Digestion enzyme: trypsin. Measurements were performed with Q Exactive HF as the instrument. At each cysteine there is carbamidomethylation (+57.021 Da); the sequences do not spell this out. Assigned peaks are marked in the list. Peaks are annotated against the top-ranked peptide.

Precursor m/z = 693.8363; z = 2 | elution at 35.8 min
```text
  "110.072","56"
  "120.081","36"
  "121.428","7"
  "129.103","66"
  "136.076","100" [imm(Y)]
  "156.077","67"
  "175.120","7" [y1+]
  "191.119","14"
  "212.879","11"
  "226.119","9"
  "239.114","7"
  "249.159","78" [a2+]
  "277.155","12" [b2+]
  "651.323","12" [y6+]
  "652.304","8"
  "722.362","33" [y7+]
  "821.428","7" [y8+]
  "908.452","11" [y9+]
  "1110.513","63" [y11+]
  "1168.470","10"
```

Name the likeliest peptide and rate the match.
YLDSSVAYQGAGR (very strong)

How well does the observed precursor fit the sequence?
Theoretical m/z = 693.8360, thus error = +0.4 ppm.